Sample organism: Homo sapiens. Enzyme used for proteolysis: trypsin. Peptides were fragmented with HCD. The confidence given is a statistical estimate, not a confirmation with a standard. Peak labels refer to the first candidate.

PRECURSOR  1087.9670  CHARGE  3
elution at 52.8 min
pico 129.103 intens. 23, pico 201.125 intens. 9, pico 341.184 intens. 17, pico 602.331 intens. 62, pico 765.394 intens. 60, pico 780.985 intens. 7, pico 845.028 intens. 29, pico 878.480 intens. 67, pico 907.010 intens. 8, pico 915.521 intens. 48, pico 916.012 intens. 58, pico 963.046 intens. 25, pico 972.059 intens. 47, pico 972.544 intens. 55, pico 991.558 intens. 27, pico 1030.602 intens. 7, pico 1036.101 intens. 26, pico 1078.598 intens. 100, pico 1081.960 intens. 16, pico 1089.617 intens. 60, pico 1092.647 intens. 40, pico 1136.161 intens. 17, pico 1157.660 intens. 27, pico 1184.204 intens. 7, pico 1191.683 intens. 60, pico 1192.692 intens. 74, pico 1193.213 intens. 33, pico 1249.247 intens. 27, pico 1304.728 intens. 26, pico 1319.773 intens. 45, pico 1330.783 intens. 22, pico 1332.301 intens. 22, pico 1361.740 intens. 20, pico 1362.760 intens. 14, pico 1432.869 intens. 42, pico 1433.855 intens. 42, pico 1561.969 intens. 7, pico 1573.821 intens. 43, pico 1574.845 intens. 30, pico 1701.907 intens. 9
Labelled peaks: y6 (602.331), y7 (765.394), y8 (878.480), y9 (991.558), y10 (1078.598), y11 (1191.683), y12 (1319.773), y13 (1432.869), y14++ (780.985), y15++ (845.028), b11 (1157.660), b12 (1304.728), b13 (1361.740), b15 (1573.821), b16 (1701.907), b17++ (915.521), b18++ (972.059), b19++ (1036.101), b20++ (1092.647), b21++ (1136.161), b22++ (1192.692), b23++ (1249.247), b24++ (1330.783), b17-NH3++ (907.010), b18-H2O++ (963.046), b22-NH3++ (1184.204), prec-H2O+++ (1081.960), internal VT (201.125), internal PDK (341.184)
Matches:
* GMPVTARVVFVFGPDKKLKLSILYPATTGR 90%
Mods: none
Monoisotopic mass: 3260.8471 Da
Precursor mass error: +9.8 ppm
Backbone bonds with an ion: 13 of 29
Protein match: Peroxiredoxin-6 (PRDX6, P30041)
Protein positions: 126-155
Precursor neutral mass: 3260.879 Da
Order not shown by the fragments: G1-V11, P14-D15, P25-R30